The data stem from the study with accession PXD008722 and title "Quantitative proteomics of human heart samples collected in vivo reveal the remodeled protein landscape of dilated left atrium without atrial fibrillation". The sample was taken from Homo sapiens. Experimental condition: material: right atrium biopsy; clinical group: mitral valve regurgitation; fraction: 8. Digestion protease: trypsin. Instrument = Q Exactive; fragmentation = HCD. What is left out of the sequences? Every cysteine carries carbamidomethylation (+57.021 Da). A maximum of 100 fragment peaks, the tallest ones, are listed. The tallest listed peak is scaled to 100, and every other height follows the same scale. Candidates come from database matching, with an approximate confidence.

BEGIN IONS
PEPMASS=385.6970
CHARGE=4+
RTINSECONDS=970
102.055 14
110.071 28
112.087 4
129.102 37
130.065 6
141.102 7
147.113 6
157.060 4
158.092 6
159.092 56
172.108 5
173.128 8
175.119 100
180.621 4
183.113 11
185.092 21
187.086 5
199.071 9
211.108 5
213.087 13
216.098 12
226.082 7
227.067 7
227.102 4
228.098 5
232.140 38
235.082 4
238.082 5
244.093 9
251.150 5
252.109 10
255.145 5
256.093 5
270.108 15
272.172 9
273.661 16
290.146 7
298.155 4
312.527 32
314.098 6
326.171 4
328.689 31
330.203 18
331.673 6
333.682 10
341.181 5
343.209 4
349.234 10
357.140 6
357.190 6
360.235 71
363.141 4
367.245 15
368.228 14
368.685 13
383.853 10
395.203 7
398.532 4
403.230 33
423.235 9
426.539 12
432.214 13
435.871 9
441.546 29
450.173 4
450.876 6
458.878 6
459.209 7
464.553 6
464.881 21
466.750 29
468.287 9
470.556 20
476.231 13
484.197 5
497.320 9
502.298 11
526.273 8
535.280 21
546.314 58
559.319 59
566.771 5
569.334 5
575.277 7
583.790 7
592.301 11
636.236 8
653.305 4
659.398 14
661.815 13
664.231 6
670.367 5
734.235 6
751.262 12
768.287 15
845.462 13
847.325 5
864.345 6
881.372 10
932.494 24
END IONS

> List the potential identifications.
{"LNENHSGELWKGR": 0.99}

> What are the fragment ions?
175.119 y1, 232.140 y2, 360.235 y3, 180.621 y3++, 546.314 y4, 273.661 y4++, 659.398 y5, 330.203 y5++, 845.462 y7, 423.235 y7++, 932.494 y8, 466.750 y8++, 535.280 y9++, 357.190 y9+++, 592.301 y10++, 395.203 y10+++, 476.231 y12+++, 881.372 b8, 158.092 y1-NH3, 343.209 y3-NH3, 172.108 y3-NH3++, 526.273 y9-H2O++, 583.790 y10-NH3++, 211.108 b2-NH3, 864.345 b8-NH3, 216.098 internal NE-CO, 226.082 internal NE-H2O, 244.093 internal NE, 252.109 internal NH, 102.055 imm. E, 110.071 imm. H, 112.087 imm. R-NH3, 159.092 imm. W
Apparently also in the isolation window: DPGVLDR/2 at m/z 386.20, with 213.087 b2, 270.108 b3, 290.146 y2, 403.230 y3, 502.298 y4, 559.319 y5